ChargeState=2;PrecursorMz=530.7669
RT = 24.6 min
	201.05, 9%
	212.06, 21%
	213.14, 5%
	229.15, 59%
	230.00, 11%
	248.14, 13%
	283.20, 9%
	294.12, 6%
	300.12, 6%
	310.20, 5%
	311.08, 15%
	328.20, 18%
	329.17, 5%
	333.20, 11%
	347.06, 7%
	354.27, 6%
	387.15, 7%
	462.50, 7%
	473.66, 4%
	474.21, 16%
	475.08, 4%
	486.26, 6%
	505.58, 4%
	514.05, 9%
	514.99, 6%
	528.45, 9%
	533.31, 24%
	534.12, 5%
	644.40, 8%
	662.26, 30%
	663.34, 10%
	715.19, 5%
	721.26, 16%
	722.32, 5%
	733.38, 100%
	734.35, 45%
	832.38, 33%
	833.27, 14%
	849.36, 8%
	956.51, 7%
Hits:
  NNVAEADVTK (confident, 99%)
Elemental formula: C43H73N13O18
Calculated monoisotopic mass: 1059.5197 Da
Precursor mass error: -0.4 ppm
Intensity explained: 77%
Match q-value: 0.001
Measured neutral mass: 1059.519 Da
Peptide ends: one end was not made by the enzyme
Assigned peaks: y2 (248.14), y3 (347.06), y4 (462.50), y5 (533.31), y6 (662.26), y7 (733.38), y8 (832.38), y9++ (474.21), b2 (229.15), b3 (328.20), b5 (528.45), y6-H2O (644.40), b2-NH3 (212.06), b3-H2O (310.20), b3-NH3 (311.08), a2 (201.05), a3 (300.12), y5 13C (534.12), y6 13C (663.34), y7 13C (734.35), y8 13C (833.27)

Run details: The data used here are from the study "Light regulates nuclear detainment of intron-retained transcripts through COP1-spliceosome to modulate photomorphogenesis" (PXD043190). The sample originates from Arabidopsis thaliana. Experimental condition: genotype: DCS5 overexpression (YFP tag); treatment: immunoprecipitation bait DCS5 (YFP tag). Digestion: trypsin. Peptides were fragmented with HCD and the spectra were recorded on Orbitrap Fusion. Fragment tolerance: 0.5 m/z.